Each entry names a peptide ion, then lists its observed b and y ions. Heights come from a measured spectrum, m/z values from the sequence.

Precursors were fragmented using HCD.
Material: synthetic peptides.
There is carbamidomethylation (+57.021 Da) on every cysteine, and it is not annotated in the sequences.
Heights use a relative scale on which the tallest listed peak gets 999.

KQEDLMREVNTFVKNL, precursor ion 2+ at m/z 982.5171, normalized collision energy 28
132.102 43 y_1
246.145 138 y_2
374.240 833 y_3
473.308 247 y_4
501.230 217 b_4
620.377 89 y_5
672.832 116 b_11++
721.424 44 y_6
745.355 64 b_6
746.367 529 b_12++
795.901 999 b_13++
835.467 70 y_7
854.440 51 y_14++
859.948 870 b_14++
916.970 831 b_15++
918.470 220 y_15++
1129.567 156 b_9
1463.804 51 y_12
1491.726 124 b_12
1590.794 101 b_13

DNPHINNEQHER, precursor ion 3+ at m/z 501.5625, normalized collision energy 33
175.119 353 y_1
221.114 218 y_3++
230.077 466 b_2
285.143 44 y_4++
304.162 287 y_2
327.130 19 b_3
349.664 38 y_5++
403.183 16 b_7++
406.686 105 y_6++
441.220 923 y_3
463.707 266 y_7++
464.189 223 b_4
467.704 23 b_8++
520.249 689 y_8++
569.279 558 y_4
577.273 158 b_5
588.779 999 y_9++
637.305 921 y_10++
691.316 134 b_6
698.322 140 y_5
805.359 147 b_7
812.365 160 y_6
926.407 398 y_7
934.401 107 b_8
1039.492 326 y_8
1062.460 19 b_9

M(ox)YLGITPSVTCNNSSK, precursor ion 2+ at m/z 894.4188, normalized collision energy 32
147.113 13 y_1
234.145 20 y_2
311.106 555 b_2
321.177 26 y_3
424.190 581 b_3
435.220 43 y_4
481.212 210 b_4
547.251 55 y_10++
549.263 108 y_5
594.296 56 b_5
597.775 45 y_11++
695.343 48 b_6
709.293 134 y_6
810.341 290 y_7
909.409 77 y_8
996.441 86 y_9
1093.494 999 y_10
1194.542 617 y_11
1307.626 86 y_12
1364.647 396 y_13
1477.732 108 y_14

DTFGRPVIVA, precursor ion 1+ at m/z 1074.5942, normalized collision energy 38
189.123 97 y_2
217.082 348 b_2
302.207 126 y_3
364.150 152 b_3
421.172 168 b_4
498.329 161 y_5
577.273 999 b_5
711.451 109 y_7
773.394 62 b_7
886.478 160 b_8
959.567 977 y_9
985.547 78 b_9

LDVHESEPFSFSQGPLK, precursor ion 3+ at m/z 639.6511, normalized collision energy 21
147.113 349 y_1
388.719 221 y_7++
414.271 258 y_4
432.235 485 y_8++
454.211 930 b_8++
527.746 247 b_9++
542.330 151 y_5
554.295 848 y_10++
629.362 733 y_6
776.430 582 y_7
810.363 680 b_7
863.462 999 y_8
1054.484 221 b_9